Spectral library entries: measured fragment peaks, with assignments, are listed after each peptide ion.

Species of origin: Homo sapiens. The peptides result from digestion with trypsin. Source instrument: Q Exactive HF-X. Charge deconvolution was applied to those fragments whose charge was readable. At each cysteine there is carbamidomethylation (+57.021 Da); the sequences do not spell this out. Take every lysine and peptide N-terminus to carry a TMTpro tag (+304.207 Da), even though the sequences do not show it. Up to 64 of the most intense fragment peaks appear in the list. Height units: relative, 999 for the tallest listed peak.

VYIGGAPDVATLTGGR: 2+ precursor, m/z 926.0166
1694.9109   999
1689.8959   788
774.4477   624 [y8]
404.2834   619 [b1]
1851.0310   553 [precursor]
1447.7572   501 [y15]
1171.6079   388 [y13]
567.3475   367 [b2]
305.2144   343 [tag ion]
376.2882   317 [a1]
1284.6921   221 [y14]
230.1705   207
175.1193   191 [y1]
986.5285   189 [y10]
865.5120   180 [b6]
451.3210   167
680.4316   143 [b3]
1677.8846   119
1672.8739   106
323.2251   99
110.0718   85
213.0873   84 [internal-PD]
1114.5850   84 [y12]
1057.5626   84 [y11]
233.1801   82
1621.8710   76
794.4756   74 [b5]
1546.8224   73
1077.5916   73 [b8]
418.2994   70
468.2784   69
539.3508   57 [a2]
737.4551   56 [b4]
675.3795   54 [y7]
390.2102   53 [y4]
136.0760   52 [Imm-Y]
120.0812   51
158.0927   49 [y1-NH3]
289.1624   46 [y3]
312.1555   45 [internal-PDV]
503.2946   45 [y5]
652.4366   45 [a3]
300.4399   44
604.3425   44 [y6]
388.2890   42
837.5164   38 [a6]
1618.8643   36
373.1837   35 [y4-NH3]
1153.5845   33
1001.5233   33
904.0092   33
360.1988   32
304.2309   32
383.1927   32 [internal-APDV]
376.2523   31
420.2421   31
730.4780   30
390.3041   30
749.4609   30
232.1769   29
917.0154   29 [precursor-H2O 2+]
466.2293   29
112.0874   28 [Imm-R-NH3]
1651.8966   27
Assignment confidence: very strong, 99%

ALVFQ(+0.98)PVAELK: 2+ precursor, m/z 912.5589
489.3366   999 [b2]
588.4056   917 [b3]
376.2520   895 [b1]
451.3208   837 [y1]
864.5170   810 [b5]
960.6085   718 [y6]
735.4744   495 [b4]
305.2144   404 [tag ion]
564.4053   381 [y2]
230.1705   366
764.4859   365 [y4]
348.2567   301 [a1]
1824.1215   280 [precursor]
1667.9952   270
693.4482   215 [y3]
110.0717   206
120.0812   193 [Imm-F]
1662.9810   191
1236.7184   181 [y8]
323.2250   170
233.1801   155
388.2884   140
560.4099   137 [a3]
397.2087   136 [internal-Q(+0.98)PVA]
461.3414   126 [a2]
175.1192   116
1060.6379   110 [b7]
836.5226   108 [a5]
1260.7181   103 [b9]
1089.6494   101 [y7]
169.1337   94 [internal-PV-CO]
707.4790   84 [a4]
232.1771   83
268.1657   78 [internal-PVA]
418.2988   76
197.1286   75 [internal-PV]
1335.7853   74 [y9]
1131.6746   68 [b8]
136.0758   64
1071.6398   62 [y7-H2O]
805.4863   61
675.4356   59 [y3-H2O]
800.4712   56
374.2407   52
1448.8723   52 [y10]
510.2921   50 [internal-PVAEL]
173.1497   48
598.3905   48
538.3538   45
179.1699   45
799.4711   44
183.1495   43
656.4001   43
404.2841   42
548.3730   41
227.1027   41 [internal-Q(+0.98)P]
277.1185   40 [internal-FQ(+0.98)]
1373.8007   40 [b10]
731.4446   39
802.4786   38
248.1939   37
392.2473   37
213.1601   37 [internal-LV]
420.2418   36
Assignment confidence: very strong, 99%